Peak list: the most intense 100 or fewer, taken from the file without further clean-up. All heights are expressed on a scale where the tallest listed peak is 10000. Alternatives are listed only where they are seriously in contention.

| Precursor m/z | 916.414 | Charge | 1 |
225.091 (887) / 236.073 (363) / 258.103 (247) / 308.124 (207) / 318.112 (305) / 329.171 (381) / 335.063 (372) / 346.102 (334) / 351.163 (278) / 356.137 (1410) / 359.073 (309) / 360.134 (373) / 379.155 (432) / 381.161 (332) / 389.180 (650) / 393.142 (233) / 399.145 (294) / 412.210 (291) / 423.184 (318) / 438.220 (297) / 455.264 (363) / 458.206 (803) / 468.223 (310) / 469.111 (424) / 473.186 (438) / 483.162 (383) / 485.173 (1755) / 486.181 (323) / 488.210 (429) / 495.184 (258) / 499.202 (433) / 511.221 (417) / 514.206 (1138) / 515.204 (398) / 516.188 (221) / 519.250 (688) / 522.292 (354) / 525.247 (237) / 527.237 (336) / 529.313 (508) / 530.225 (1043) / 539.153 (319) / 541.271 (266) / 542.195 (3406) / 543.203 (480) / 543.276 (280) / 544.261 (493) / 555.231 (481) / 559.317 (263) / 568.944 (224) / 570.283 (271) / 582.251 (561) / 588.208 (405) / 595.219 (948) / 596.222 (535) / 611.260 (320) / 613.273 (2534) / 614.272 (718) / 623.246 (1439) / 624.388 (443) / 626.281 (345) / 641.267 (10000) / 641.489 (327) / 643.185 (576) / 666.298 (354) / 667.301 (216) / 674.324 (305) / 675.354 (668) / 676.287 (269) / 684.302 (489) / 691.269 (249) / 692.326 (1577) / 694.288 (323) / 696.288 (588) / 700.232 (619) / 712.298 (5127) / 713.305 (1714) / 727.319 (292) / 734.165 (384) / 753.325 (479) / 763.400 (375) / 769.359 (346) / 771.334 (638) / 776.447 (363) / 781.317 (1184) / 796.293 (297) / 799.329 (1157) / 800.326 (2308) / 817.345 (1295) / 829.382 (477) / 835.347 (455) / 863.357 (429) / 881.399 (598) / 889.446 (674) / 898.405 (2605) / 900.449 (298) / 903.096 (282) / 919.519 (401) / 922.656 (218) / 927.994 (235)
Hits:
  SHMEGVASV - 99%
PTMs: none | Molecular formula: C37H61N11O14S | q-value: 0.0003 | From protein: Microtubule-associated protein 1B (MAP1B, P46821) | Residues: 1544-1552
Ions assigned: {"692.326": "y7", "829.382": "y8 +H", "225.091": "b2 +SH", "356.137": "b3 +M", "485.173": "b4 +E", "542.195": "b5 +G", "641.267": "b6 +V", "712.298": "b7 +A", "799.329": "b8 +S", "543.276": "y6-H2O", "674.324": "y7-H2O", "623.246": "b6-H2O", "694.288": "b7-H2O", "781.317": "b8-H2O", "514.206": "a5", "613.273": "a6", "684.302": "a7", "771.334": "a8", "898.405": "prec-H2O", "318.112": "int(MEG)", "486.181": "b4 iso1", "515.204": "a5 iso1", "543.203": "b5 iso1", "614.272": "a6 iso1", "713.305": "b7 iso1"}

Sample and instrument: Species sampled: Homo sapiens. Recorded for this sample: material: pleural effusion cells; clinical group: epithelioid malignant pleural mesothelioma; extract: HLA class I peptides (W6/32 immunoprecipitation). These peptides were analyzed without prior protease digestion. Instrument = Bruker Daltonics timsTOF series.